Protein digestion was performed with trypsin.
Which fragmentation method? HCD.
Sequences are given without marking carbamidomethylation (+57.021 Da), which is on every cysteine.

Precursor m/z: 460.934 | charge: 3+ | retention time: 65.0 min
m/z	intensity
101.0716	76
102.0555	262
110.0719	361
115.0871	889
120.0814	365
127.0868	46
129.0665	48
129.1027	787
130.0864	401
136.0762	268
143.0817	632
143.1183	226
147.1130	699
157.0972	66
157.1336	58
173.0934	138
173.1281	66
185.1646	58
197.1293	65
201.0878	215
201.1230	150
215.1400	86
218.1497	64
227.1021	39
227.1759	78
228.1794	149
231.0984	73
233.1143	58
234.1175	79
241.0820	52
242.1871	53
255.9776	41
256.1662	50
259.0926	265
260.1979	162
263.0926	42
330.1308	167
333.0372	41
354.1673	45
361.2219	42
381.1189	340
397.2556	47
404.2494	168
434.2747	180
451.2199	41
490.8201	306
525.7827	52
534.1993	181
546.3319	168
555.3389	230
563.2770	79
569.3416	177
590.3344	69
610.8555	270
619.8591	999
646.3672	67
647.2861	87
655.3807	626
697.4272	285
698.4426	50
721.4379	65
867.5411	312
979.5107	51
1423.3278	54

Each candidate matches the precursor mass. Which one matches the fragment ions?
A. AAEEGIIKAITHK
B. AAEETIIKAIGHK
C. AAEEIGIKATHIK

Final answer: C, AAEEIGIKATHIK. b and y ions matched: 8 for A, 6 for B and 11 for C.

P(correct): 99%
Assignments: 147.1130 = y1, 260.1979 = y2, 397.2556 = y3, 569.3416 = y5, 867.5411 = y8, 434.2747 = y8(2+), 490.8201 = y9(2+), 555.3389 = y10(2+), 619.8591 = y11(2+), 655.3807 = y12(2+), 143.0817 = b2, 129.1027 = y1-18, 130.0864 = y1-17, 242.1871 = y2-18, 546.3319 = y10-18(2+), 610.8555 = y11-18(2+), 646.3672 = y12-18(2+), 115.0871 = a2, 173.0934 = AT internal, 201.0878 = AE internal, 231.0984 = EE-28 internal, 241.0820 = EE-18 internal, 259.0926 = EE internal, 330.1308 = AEE internal, 102.0555 = immonium E, 110.0719 = immonium H